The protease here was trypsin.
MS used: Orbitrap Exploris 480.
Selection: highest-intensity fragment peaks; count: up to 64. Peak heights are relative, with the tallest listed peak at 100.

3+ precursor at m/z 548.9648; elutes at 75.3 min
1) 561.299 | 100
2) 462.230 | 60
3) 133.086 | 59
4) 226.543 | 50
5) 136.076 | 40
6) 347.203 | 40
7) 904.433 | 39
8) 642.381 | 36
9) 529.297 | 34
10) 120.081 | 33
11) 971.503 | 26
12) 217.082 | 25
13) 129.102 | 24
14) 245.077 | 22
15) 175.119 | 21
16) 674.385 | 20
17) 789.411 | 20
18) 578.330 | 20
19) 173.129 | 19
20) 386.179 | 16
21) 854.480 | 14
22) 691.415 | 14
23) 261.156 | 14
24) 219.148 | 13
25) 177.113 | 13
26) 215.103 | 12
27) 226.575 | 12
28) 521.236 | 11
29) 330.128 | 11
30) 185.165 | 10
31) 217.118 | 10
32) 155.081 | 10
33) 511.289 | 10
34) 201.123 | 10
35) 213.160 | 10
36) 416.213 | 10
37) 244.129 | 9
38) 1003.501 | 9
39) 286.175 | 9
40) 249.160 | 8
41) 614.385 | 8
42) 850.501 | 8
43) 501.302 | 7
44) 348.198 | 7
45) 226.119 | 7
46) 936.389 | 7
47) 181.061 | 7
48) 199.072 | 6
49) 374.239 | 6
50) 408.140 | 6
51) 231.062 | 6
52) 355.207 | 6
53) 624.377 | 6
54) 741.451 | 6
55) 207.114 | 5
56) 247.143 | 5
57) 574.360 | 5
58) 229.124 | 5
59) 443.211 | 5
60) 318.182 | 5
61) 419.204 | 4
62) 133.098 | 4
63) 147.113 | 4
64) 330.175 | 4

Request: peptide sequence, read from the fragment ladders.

Given a precursor m/z of 548.9648 and a charge of 3+, the neutral mass equals 1643.873 Da.

The y series is read from the C-terminus and starts from water plus a proton (19.018):
y1 175.119: +156.101 = R
y3 347.203: +172.084 = a mass that would fit A + T
y4 462.230: +115.027 = D
y5 561.299: +99.069 = V
y6 674.385: +113.086 = L/I
y7 789.411: +115.026 = D
y8 904.433: +115.022 = D
y9 1003.501: +99.068 = V
Spacing between the final y ion and MH+: 641.38 = a gap of unknown composition

With a proton (1.007) as the starting point, the b ladder from the N-terminus reads:
b2 244.129: +243.122 = a mass that would fit D + K, or R + S
b4 416.213: +172.084 = a mass that would fit A + T
b5 529.297: +113.084 = L/I
b6 642.381: +113.084 = L/I
b7 741.451: +99.070 = V
b9 971.503: +230.052 = a mass that would fit D + D

These singly charged ions give only part of the sequence: [243.122][172.084]LLVDDLVD[172.084]R. Mass does not tell L from I, so L stands for either.

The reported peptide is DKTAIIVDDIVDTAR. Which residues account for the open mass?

DK weighs 243.122, for the gap of 243.122.
TA weighs 172.085, for the gap of 172.084.
TA weighs 172.085, for the gap of 172.084.
Peptide mass: 1643.873 Da (calculated).

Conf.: 99%
Fragment assignments: 175.119 y1; 347.203 y3; 462.230 y4; 561.299 y5; 674.385 y6; 789.411 y7; 904.433 y8; 1003.501 y9; 244.129 b2; 416.213 b4; 529.297 b5; 642.381 b6; 741.451 b7; 971.503 b9; 330.175 y3-NH3; 226.119 b2-H2O; 511.289 b5-H2O; 624.377 b6-H2O; 501.302 a5; 614.385 a6; 185.165 internal IV-CO; 199.072 internal DT-H2O; 213.160 internal IV; 215.103 internal VD; 217.082 internal DT; 231.062 internal DD; 286.175 internal TAI; 330.128 internal VDD; 443.211 internal IVDD
Further peaks fit a co-eluting peptide: DEYLGFLNK (2+), giving 147.113 y1; 245.077 b2; 261.156 y2; 374.239 y3; 408.140 b3; 578.330 y5; 691.415 y6; 854.480 y7